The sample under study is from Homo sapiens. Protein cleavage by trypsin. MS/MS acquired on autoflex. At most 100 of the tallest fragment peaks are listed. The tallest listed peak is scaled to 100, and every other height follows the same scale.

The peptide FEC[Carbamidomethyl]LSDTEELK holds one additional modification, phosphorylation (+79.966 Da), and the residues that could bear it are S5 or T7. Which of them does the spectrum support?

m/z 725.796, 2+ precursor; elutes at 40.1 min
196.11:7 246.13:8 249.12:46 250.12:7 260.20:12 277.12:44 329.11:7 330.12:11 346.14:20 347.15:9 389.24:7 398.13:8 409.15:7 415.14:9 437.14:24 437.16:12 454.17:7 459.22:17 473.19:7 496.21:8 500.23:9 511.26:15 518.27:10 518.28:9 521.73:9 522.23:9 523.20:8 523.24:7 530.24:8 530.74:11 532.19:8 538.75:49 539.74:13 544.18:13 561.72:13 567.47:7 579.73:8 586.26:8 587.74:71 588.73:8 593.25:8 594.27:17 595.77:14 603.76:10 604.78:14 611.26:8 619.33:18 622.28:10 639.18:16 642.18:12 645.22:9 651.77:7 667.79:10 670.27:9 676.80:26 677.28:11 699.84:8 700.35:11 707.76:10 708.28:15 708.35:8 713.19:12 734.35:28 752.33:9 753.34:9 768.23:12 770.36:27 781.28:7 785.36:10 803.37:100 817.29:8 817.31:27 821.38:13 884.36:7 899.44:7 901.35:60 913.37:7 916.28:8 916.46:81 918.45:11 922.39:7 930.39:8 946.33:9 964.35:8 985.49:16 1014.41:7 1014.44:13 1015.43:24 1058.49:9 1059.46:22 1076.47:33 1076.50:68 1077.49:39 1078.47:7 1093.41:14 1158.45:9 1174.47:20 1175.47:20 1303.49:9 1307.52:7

Putting the modification on S5 matches y5 at 619.33 and y6 at 734.35; putting it on T7 does not. With the modification at S5, the peptide reads FEC[Carbamidomethyl]LS[Phospho]DTEELK.

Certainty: 0.99
Assignments:
260.20  y2
389.24  y3
518.28  y4
619.33  y5
734.35  y6
901.35  y7
1014.44  y8
1174.47  y9
587.74  y9++
1303.49  y10
277.12  b2
437.14  b3
803.37  y7-H3PO4
916.46  y8-H3PO4
1076.50  y9-H3PO4
538.75  y9-H3PO4++
964.35  b8-H3PO4
1093.41  b9-H3PO4
249.12  a2
409.15  a3
676.80  parent-H3PO4++
1175.47  y9 M+1